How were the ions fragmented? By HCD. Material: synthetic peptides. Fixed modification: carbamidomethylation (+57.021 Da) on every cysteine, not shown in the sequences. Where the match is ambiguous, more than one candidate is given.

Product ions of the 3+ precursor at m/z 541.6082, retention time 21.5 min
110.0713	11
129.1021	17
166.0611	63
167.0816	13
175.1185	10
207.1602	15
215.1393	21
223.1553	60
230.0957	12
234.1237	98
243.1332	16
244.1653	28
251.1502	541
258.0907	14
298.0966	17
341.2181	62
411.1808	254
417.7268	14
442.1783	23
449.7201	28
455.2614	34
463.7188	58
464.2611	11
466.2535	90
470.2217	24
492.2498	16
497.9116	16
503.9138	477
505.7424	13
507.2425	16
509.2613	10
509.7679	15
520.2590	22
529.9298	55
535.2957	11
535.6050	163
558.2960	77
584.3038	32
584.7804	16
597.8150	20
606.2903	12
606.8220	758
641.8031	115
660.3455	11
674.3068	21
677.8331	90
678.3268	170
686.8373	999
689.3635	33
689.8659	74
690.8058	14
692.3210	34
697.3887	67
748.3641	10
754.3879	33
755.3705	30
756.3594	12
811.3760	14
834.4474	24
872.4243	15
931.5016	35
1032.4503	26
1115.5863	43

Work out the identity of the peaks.
244.1653 y2 +PK | 341.2181 y3 +P | 455.2614 y4 +N | 584.3038 y5 +E | 697.3887 y6 +L | 834.4474 y7 +H | 417.7268 y7 2+ | 931.5016 y8 +P | 466.2535 y8 2+ | 509.7679 y9 2+ +S | 1115.5863 y10 +P | 558.2960 y10 2+ | 606.8220 y11 2+ +P | 686.8373 y12 2+ +C | 755.3705 y13 2+ +H | 503.9138 y13 3+ | 251.1502 b2 +LH | 411.1808 b3 +C | 692.3210 b6 +PPS | 463.7188 b8 2+ +PH | 520.2590 b9 2+ +L | 584.7804 b10 2+ +E | 641.8031 b11 2+ +N | 129.1021 y1-H2O | 597.8150 y11-H2O 2+ | 677.8331 y12-H2O 2+ | 678.3268 y12-NH3 2+ | 674.3068 b6-H2O | 223.1553 a2 | 535.6050 parent-H2O 3+ | 215.1393 internal-LE-CO | 230.0957 internal-CP-CO | 243.1332 internal-LE | 258.0907 internal-CP | 298.0966 internal-HC | 442.1783 internal-CPPS | 110.0713 imm H

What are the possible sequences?
* LHCPPSPHLENPPK (prob. 99%)